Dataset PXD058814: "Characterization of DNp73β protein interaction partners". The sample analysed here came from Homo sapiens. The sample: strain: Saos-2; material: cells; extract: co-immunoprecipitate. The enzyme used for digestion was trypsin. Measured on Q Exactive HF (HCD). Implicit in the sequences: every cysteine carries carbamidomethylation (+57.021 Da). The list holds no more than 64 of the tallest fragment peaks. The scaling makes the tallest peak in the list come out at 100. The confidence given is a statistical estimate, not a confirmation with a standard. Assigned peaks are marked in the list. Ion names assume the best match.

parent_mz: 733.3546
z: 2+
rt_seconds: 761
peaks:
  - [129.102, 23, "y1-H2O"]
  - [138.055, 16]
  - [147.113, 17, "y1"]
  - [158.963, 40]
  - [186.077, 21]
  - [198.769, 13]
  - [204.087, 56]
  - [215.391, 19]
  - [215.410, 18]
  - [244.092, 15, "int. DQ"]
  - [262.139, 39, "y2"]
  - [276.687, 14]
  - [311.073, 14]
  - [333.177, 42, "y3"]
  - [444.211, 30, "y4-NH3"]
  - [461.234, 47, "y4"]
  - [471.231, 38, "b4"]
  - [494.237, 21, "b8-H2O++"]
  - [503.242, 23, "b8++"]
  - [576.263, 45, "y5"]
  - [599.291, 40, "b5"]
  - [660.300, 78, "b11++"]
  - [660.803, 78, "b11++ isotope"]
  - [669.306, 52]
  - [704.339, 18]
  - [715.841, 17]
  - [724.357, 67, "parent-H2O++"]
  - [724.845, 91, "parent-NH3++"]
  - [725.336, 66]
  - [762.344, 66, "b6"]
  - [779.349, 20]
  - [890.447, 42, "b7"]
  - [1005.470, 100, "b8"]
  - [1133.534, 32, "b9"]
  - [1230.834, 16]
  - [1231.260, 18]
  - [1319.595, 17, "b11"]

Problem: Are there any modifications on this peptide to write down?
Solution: No, none to report.

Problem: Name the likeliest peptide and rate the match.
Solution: RNAEQYKDQADK 99%

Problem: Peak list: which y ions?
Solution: y1, y2, y3, y4 and y5.

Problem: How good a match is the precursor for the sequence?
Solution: Since the calculated m/z is 733.3551, the error works out to -0.7 ppm.

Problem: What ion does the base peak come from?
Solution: That peak, m/z 1005.470, is b8: the first 8 residues (RNAEQYKD), charge 1+.

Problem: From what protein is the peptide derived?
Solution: Myosin-9 (MYH9, P35579), residues 1856 to 1867.